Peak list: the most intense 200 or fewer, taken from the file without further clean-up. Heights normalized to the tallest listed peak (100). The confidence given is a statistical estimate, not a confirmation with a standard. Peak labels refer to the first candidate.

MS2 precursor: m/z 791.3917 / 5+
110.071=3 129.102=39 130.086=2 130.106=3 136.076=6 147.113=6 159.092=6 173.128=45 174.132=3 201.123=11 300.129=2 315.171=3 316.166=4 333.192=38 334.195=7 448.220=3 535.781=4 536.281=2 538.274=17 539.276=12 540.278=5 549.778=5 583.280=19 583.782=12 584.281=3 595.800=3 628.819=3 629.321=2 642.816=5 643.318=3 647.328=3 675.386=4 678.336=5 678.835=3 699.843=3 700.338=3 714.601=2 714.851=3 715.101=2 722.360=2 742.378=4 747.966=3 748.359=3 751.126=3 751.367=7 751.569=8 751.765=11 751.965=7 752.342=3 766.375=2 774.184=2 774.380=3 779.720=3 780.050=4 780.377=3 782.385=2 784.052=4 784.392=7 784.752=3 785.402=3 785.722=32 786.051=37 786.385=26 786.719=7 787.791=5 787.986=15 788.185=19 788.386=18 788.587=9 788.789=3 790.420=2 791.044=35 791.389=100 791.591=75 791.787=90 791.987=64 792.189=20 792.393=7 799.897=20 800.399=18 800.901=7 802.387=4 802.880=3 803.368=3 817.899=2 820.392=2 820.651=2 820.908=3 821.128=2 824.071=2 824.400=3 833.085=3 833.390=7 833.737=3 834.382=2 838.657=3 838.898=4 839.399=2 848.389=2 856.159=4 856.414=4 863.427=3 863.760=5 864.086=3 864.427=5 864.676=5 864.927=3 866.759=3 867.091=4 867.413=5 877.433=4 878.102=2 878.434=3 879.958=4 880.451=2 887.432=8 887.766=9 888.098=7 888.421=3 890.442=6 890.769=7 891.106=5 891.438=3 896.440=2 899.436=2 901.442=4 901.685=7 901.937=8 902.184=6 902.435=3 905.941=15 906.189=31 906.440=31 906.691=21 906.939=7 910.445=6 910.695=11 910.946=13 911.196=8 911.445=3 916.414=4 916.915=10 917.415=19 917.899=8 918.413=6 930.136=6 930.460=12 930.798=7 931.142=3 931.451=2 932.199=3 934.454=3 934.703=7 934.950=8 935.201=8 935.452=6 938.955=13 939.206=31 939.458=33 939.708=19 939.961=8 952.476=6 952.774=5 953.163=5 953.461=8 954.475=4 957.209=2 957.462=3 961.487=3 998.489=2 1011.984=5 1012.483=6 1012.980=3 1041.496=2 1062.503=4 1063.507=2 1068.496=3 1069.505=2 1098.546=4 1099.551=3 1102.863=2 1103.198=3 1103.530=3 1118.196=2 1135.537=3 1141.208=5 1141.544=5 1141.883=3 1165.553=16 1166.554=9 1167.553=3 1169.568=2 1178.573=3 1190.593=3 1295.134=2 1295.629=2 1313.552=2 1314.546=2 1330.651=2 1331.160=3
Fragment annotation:
- 110.071: immonium H
- 129.102: y1-H2O
- 130.086: y1-NH3
- 130.106: y1-H2O iso1
- 136.076: immonium Y
- 147.113: y1
- 159.092: immonium W
- 173.128: a2
- 174.132: a2 iso1
- 201.123: b2
- 300.129: internal-NGQ
- 315.171: b3
- 316.166: y2-NH3
- 333.192: y2
- 334.195: y2 iso1
- 448.220: y3
- 549.778: b9++
- 583.280: y9++
- 583.782: y9++ iso1
- 584.281: y9++ iso2
- 642.816: b10++
- 643.318: b10++ iso1
- 647.328: y10++
- 675.386: y5
- 678.336: b11++
- 678.835: b11++ iso1
- 742.378: b12++
- 751.367: y30^5
- 751.569: y30^5 iso1
- 751.765: y30^5 iso2
- 751.965: y30^5 iso3
- 784.052: b20+++
- 784.392: b20+++ iso1
- 785.722: y19+++
- 786.051: y19+++ iso1
- 786.385: y19+++ iso2
- 786.719: y19+++ iso3
- 787.791: parent-H2O^5
- 787.986: parent-NH3^5
- 788.185: parent-NH3^5 iso1
- 788.386: parent-NH3^5 iso2
- 788.587: parent-NH3^5 iso3
- 791.389: parent^5
- 791.591: parent^5 iso1
- 791.787: parent^5 iso2
- 791.987: parent^5 iso3
- 799.897: b13++
- 800.399: b13++ iso1
- 800.901: b13++ iso2
- 802.387: y12++
- 824.071: y20+++
- 824.400: y20+++ iso1
- 833.085: b21+++
- 866.759: y21+++
- 867.091: y21+++ iso1
- 887.432: b22+++
- 887.766: b22+++ iso1
- 888.098: b22+++ iso2
- 890.442: y22+++
- 890.769: y22+++ iso1
- 891.106: y22+++ iso2
- 891.438: y22+++ iso3
- 930.136: b23+++
- 934.950: y15-H2O++
- 935.452: y15-H2O++ iso1
- 952.476: y23+++
- 953.461: y7
- 961.487: b8
- 1068.496: y8
- 1069.505: y8 iso1
- 1098.546: b9
- 1099.551: b9 iso1
- 1165.553: y9
- 1166.554: y9 iso1
- 1167.553: y9 iso2
- 1169.568: y19-NH3++
- 1330.651: b22++
- 1331.160: b22++ iso1
Shortlist:
* SLNGQWKFHWAKDPQSRPADFYKPDYDVKDWK: 0.99
PTMs: none; Formula: C185H258N48O50; Theoretical neutral mass: 3951.9121 Da; Precursor mass error: +2.5 ppm; Bonds covered: 18 of 31; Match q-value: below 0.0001; Source protein: beta-galactosidase (Amuc_0824, B2UQC2); Location: 79-110; Protein's organism: Akkermansia muciniphila; Precursor neutral mass: 3951.922 Da

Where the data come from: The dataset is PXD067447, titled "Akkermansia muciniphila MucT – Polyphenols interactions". Sample: Akkermansia muciniphila ATCC BAA-835. The sample: strain: MucT (ATCC BAA-835); material: cells; medium: basal medium; treatment: vehicle control; time: 12 h. For digestion, trypsin was used. How were the spectra acquired? On Orbitrap Exploris 480, using HCD.